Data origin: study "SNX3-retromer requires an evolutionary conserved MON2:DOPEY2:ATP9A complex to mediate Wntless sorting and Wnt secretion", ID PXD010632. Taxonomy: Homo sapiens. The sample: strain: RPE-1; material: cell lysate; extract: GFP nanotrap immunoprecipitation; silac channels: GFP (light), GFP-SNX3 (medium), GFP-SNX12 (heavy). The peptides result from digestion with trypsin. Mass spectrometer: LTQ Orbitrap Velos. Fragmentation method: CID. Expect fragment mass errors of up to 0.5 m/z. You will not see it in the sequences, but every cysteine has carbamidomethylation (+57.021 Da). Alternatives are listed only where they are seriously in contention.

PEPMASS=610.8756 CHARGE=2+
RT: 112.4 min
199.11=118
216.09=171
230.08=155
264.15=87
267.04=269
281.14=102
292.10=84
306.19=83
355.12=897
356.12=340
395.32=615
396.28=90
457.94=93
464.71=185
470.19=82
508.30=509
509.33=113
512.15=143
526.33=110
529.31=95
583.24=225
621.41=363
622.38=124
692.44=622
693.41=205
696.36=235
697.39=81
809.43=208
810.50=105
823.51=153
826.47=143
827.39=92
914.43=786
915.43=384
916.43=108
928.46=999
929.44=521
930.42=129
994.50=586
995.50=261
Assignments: {"692.44": "y6", "395.32": "y3", "994.50": "y9", "508.30": "y4", "621.41": "y5", "995.50": "y9 M+1", "696.36": "b7-NH3", "583.24": "b6-NH3", "809.43": "b8-NH3", "693.41": "y6 M+1", "823.51": "y7", "512.15": "b5-NH3", "826.47": "b8", "622.38": "y5 M+1", "199.11": "a2", "509.33": "y4 M+1", "810.50": "b8-NH3 M+1", "281.14": "y2-NH3", "529.31": "b5", "827.39": "b8 M+1", "396.28": "y3 M+1", "697.39": "b7-NH3 M+1"}
Peptide: LIGNMALLPIR[+10.0083]
Probability correct: 99%
Lower-ranked matches: none in contention
Modified residues: a heavy SILAC label on R11
Molecular formula: C49[13C]6H99N11[15N]4O13S
Calculated mass: 1219.7350 Da
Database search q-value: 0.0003
Source protein: Actin-related protein 2/3 complex subunit 3 (ARPC3, O15145)
Position in protein: 15-25
Observed mass: 1219.737 Da
Order not fixed by the main ion series: G3-N4, P9-R11